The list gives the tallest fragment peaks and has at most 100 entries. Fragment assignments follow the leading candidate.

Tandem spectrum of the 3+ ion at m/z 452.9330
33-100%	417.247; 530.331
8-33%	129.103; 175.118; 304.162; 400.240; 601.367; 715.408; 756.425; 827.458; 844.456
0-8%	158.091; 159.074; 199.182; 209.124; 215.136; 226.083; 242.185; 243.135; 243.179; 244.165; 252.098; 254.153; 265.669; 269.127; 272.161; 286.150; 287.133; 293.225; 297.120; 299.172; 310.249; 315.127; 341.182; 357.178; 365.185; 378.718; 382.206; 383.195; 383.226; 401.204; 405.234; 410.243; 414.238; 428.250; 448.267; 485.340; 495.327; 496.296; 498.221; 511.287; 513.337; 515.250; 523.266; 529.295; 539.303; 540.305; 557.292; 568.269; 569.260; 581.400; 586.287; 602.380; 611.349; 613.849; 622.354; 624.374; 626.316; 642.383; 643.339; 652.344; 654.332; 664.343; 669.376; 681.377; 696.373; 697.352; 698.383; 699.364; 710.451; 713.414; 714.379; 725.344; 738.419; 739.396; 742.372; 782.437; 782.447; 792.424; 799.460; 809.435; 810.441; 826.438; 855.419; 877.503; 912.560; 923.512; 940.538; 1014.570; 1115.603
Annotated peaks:
  175.118 y1
  304.162 y2
  417.247 y3
  209.124 y3^2
  530.331 y4
  265.669 y4^2
  601.367 y5
  715.408 y6
  844.456 y7
  1014.570 y9
  1115.603 y10
  622.354 y11^2
  242.185 b2
  513.337 b5
  642.383 b6
  756.425 b7
  378.718 b7^2
  827.458 b8
  414.238 b8^2
  940.538 b9
  158.091 y1-NH3
  286.150 y2-H2O
  287.133 y2-NH3
  698.383 y6-NH3
  826.438 y7-H2O
  613.849 y11-NH3^2
  383.226 b4-NH3
  495.327 b5-H2O
  624.374 b6-H2O
  738.419 b7-H2O
  739.396 b7-NH3
  810.441 b8-NH3
  405.234 b8-H2O^2
  923.512 b9-NH3
  243.135 int(IE)
  272.161 int(TGI)
  299.172 int(NAL)
  357.178 int(IEN)
  401.204 int(TGIE)
Suggested sequence: LKTGIENALLER
Assignment confidence: very high, 99%
Theoretical neutral mass: 1355.7773 Da | Mass error: -0.1 ppm | Intensity explained: 71% | Cleavages seen: 10 of 11 | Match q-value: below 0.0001

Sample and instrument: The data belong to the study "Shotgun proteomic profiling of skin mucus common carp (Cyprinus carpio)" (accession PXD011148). Sample source (organism): Cyprinus carpio. Conditions of this sample: material: skin mucus; treatment: Ichthyophthirius multifiliis exposure by cohabitation; time: 9 days post-exposure; group: exposed 9 days. Proteolytic enzyme: trypsin. Recorded on TripleTOF 5600.